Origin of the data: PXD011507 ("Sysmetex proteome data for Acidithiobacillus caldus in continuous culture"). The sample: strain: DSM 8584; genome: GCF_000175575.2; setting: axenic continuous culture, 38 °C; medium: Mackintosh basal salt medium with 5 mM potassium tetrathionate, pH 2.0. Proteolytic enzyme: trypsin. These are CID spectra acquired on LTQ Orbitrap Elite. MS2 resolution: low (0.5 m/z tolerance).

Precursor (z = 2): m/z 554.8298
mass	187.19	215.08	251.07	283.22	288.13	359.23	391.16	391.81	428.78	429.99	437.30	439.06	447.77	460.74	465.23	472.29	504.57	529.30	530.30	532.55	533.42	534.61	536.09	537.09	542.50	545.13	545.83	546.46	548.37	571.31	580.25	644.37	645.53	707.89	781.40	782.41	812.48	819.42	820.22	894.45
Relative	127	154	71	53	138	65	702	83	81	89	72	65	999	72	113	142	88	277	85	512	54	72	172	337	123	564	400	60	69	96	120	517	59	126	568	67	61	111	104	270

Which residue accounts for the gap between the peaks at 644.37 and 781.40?
Measured gap 137.03 versus residue mass 137.06: a match to histidine (H).

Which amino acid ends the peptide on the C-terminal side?
Arginine (R)

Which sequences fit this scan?
TLIHDGILAR (prob. 99%)

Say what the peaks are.
187.19 is a2 | 215.08 is b2 | 359.23 is y3 | 391.16 is y7^2 | 437.30 is a4 | 447.77 is y8^2 | 465.23 is b4 | 472.29 is y4 | 504.57 is y9^2 | 529.30 is y5 | 530.30 is y5 iso1 | 545.83 is precursor-18^2 | 580.25 is b5 | 644.37 is y6 | 645.53 is y6 iso1 | 781.40 is y7 | 782.41 is y7 iso1 | 894.45 is y8

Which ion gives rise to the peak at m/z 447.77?
Assignment for m/z 447.77: y8^2, i.e. the last 8 residues (IHDGILAR), charge 2+.